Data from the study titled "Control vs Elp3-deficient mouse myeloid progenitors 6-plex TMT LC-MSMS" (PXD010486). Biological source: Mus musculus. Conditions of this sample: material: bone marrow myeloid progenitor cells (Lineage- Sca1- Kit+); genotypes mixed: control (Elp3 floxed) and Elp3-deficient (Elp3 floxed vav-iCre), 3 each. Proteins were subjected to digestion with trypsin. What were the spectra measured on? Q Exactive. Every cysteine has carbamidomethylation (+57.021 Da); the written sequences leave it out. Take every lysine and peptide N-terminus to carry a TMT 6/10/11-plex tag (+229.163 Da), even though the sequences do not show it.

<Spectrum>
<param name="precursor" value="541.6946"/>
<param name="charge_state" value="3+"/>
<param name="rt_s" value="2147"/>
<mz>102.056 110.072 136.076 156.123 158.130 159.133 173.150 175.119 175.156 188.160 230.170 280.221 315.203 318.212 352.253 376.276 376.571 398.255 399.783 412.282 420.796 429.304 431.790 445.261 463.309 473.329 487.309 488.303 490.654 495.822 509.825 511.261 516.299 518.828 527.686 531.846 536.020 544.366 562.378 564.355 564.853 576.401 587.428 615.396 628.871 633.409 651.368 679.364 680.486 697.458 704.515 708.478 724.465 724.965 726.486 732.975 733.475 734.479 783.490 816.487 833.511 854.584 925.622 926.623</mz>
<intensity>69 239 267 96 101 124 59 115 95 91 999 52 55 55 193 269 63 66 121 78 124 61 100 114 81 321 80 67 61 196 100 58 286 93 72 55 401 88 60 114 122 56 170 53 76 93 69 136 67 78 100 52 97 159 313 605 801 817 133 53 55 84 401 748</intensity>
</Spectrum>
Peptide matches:
  KPRPAAAPK, 99%
Monoisotopic mass: 1622.0600 Da
Share of listed intensity explained: 25%
Cleavages seen: 5 of 8
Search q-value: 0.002
Order not fixed by the main ion series: P2-R3, P4-A6
Peak labels:
- intact tag, 230.170
- y1+, 376.276
- b3-NH3++, 412.282
- b3++, 420.796
- y2+, 473.329
- y8++, 518.828
- b6-NH3++, 531.846
- prec-NH3+++, 536.020
- y3+, 544.366
- b1+, 587.428
- y6+, 783.490